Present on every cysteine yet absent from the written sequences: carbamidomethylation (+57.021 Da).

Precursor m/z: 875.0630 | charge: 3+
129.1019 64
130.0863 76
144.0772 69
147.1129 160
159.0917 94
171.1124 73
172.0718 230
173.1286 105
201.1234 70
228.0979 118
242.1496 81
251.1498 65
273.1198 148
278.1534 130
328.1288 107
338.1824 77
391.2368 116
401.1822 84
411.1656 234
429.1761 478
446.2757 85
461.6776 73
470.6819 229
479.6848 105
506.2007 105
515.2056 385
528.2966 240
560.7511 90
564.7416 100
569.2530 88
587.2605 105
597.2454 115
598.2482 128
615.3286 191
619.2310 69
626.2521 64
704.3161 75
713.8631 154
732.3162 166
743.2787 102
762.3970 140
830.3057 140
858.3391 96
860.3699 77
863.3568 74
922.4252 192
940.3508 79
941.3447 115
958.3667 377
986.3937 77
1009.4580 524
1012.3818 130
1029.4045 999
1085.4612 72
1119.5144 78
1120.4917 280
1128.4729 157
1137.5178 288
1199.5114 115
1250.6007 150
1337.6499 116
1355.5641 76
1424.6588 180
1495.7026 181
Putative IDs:
1. (carb)-QTMSHDSQAVASSLQSCFSHLMK (0.99)
PTMs: carbamylation on the N-terminus
Molecular formula: C107H171N33O38S3
Explained intensity: 73%
Observed mass: 2622.167 Da
Order taken from the database: M3-D6
Fragment annotation: y1 +K (147.11), y2 +M (278.15), y3 +L (391.24), y4 +H (528.30), y5 +S (615.33), y6 +F (762.40), y7 +C (922.43), y8 +S (1009.46), y9 +Q (1137.52), y10 +L (1250.60), y12 +SS (1424.66), y13 +A (1495.70), b1 +(carb)-Q (172.07), b2 +T (273.12), b6 (743.28), b7 +S (830.31), b8 +Q (958.37), b8 2+ (479.68), b9 +A (1029.40), b9 2+ (515.21), b10 +V (1128.47), b10 2+ (564.74), b11 +A (1199.51), y1-H2O (129.10), y1-NH3 (130.09), y9-H2O (1119.51), y9-NH3 (1120.49), y9-NH3 2+ (560.75), y12-NH3 2+ (704.32), b8-H2O (940.35), b8-NH3 (941.34), b8-H2O 2+ (470.68), b9-NH3 (1012.38), b9-H2O 2+ (506.20), b13-H2O (1355.56), a1 (144.08), int AV (171.11), int SL-CO (173.13), int SL (201.12), int LQ (242.15), int HL (251.15), int SHL (338.18)

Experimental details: The sample analysed here came from Homo sapiens. Sample conditions: clinical group: histologically normal; time: adult; material: CD4+ T cells; extract: basic reversed-phase peptide fractionation; method: basic reversed-phase fractionation, LTQ Orbitrap Elite; fraction: 14. The enzyme used for digestion was trypsin. Frag. method: HCD.